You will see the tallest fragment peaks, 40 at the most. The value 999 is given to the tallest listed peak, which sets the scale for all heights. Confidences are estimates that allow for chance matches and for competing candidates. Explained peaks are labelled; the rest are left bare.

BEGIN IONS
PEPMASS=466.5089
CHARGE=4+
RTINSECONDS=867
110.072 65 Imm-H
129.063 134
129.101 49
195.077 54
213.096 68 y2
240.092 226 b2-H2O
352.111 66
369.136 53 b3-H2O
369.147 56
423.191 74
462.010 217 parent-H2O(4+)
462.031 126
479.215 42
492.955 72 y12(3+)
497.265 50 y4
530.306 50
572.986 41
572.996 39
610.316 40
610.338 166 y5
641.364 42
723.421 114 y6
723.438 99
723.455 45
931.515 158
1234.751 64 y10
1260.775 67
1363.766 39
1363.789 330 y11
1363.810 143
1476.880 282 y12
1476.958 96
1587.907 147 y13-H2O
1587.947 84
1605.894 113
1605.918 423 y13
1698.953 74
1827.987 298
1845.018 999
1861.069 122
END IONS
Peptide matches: {"EQEIERLNKLLRQHG": "99%"}
PTMs: none | Monoisotopic mass: 1862.0122 Da | Error: -3.1 ppm | Explained intensity: 42% | Bonds covered: 8 of 14 | From protein: Voltage-gated hydrogen channel 1 (HVCN1, Q96D96) | Residues: 253-267 | Organism: Homo sapiens | Stretches of unproven order: E1-Q2, R6-K9, R12-Q13, H14-G15

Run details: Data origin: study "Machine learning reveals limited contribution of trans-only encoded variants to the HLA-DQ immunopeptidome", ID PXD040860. The sample material stems from Homo sapiens. Sample details: run type: fraction series; strain: IHW09060; material: HLA-homozygous B lymphoblastoid cells; medium: RPMI with 15% fetal bovine serum and sodium pyruvate; extract: HLA-DQ-bound peptides (SPVL3 antibody affinity eluate); fraction: RP-HPLC fraction 21. These peptides were analyzed without prior protease digestion. Spectra from TripleTOF 5600.